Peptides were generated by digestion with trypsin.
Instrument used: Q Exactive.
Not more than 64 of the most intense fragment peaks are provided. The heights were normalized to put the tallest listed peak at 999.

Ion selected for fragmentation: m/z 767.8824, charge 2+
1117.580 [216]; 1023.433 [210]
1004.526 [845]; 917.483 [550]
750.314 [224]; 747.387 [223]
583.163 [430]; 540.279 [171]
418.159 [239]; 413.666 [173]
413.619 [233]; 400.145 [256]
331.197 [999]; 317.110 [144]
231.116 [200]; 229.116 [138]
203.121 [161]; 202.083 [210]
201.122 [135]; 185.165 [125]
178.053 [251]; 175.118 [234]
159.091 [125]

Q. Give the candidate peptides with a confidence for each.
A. SNDTLSGISSIEPSK
Posterior probability: 0.99

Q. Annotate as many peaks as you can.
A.
331.197 → y3
1004.526 → y10
917.483 → y9
400.145 → b4-H2O
418.159 → b4
747.387 → y7
202.083 → b2
317.110 → b3
201.122 → int(LS)

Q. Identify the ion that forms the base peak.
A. That's y3 at m/z 331.197, in other words the last 3 residues (PSK), charge 1+.

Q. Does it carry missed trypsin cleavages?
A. None were missed.

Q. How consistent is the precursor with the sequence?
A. Theory gives m/z 767.8834; the error is then -1.3 ppm.